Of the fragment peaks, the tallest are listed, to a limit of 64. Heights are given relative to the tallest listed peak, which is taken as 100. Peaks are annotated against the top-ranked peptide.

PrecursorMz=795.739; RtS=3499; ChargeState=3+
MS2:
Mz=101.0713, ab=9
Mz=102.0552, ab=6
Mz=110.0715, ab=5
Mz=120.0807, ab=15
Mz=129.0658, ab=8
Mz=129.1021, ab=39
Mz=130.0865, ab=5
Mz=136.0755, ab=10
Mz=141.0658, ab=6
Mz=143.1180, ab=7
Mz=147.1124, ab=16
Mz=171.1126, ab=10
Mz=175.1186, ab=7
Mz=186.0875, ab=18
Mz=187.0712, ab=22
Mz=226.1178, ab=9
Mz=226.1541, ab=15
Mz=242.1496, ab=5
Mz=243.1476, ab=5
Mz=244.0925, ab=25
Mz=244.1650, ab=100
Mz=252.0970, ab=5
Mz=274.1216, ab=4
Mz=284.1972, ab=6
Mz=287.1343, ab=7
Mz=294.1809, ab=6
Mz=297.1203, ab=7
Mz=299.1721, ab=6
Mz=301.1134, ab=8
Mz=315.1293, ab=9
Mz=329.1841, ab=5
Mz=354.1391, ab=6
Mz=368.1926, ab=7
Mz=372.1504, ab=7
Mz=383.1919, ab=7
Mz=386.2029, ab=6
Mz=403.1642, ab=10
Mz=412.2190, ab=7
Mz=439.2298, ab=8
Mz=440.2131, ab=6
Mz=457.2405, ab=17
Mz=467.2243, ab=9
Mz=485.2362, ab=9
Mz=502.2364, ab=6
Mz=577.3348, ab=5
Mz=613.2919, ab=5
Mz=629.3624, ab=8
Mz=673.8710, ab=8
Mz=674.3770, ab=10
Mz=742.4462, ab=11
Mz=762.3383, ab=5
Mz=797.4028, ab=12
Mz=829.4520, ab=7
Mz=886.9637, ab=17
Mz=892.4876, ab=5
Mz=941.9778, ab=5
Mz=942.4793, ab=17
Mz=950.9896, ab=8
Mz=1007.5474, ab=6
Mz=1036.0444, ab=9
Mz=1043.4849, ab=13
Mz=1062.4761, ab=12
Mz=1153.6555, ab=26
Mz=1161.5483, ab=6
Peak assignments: 244.1650 y2, 129.1021 y1-18, 1153.6555 y11, 244.0925 QN[Deamidated] internal, 187.0712 GE internal, 186.0875 b3, 942.4793 y17-17(2+), 457.2405 a6, 886.9637 y16(2+), 147.1124 y1, 226.1541 y2-18, 120.0807 immonium F, 742.4462 y7, 171.1126 GL internal, 1036.0444 y19(2+), 101.0713 a2, 315.1293 b4, 485.2362 b6, 467.2243 b6-18, 129.0658 b2, 629.3624 y6, 950.9896 y17(2+), 301.1134 GGEG internal, 287.1343 a4, 143.1180 GL-28 internal, 297.1203 b4-18, 829.4520 y15(2+), 372.1504 b5, 412.2190 PTNV internal, 354.1391 b5-18, 299.1721 GLQ internal, 386.2029 LNAS internal, 102.0552 immonium E, 613.2919 b7, 577.3348 y11(2+), 130.0865 y1-17, 941.9778 y17-18(2+), 242.1496 LQ internal
Best candidate: AGGEGLQN[Deamidated]DFNKPTNVLNASIPK
How sure: 0.70
Other candidates: AGGEGLQNDFN[Deamidated]KPTNVLNASIPK (0.30)
Too few site-determining ions to place the modification firmly.
Protein match: Golgi-associated RAB2 interactor protein 4 (GARIN4, Q8IYT1); Organism: Homo sapiens

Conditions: This sample is of Homo sapiens origin. Dissociation method: HCD.